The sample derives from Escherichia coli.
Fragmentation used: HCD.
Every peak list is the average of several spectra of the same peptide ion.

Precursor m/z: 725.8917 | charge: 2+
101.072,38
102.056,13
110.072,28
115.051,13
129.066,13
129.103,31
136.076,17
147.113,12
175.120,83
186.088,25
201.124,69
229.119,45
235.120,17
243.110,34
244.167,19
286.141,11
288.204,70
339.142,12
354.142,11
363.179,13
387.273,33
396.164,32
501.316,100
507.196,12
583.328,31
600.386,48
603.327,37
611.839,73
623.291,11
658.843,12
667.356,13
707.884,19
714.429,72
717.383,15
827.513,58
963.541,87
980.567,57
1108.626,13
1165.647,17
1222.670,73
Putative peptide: VEGGQH(+15.99)LNVNVLR
How sure: 99%
Also possible: none
Modifications: oxidation on H6; Formula: C61H103N21O20; Calculated mass: 1449.7688 Da; Taxon: Escherichia coli; Order not fixed by the main ion series: V1-E2
Peaks accounted for:
501.316 → y4
963.541 → y8-NH3
175.120 → y1
611.839 → y11++
1222.670 → y11
714.429 → y6
288.204 → y2
201.124 → a2
827.513 → y7
980.567 → y8
600.386 → y5
229.119 → b2
101.072 → imm Q
603.327 → y11-NH3++
243.110 → internal GGQ
387.273 → y3
396.164 → internal GGQH(+15.99)
583.328 → y10++
110.072 → imm H
186.088 → internal GQ
1165.647 → y10
717.383 → prec-NH3++
667.356 → y12-H2O++
102.056 → imm E
1108.626 → y9
115.051 → internal GG
339.142 → internal GQH(+15.99)
286.141 → b3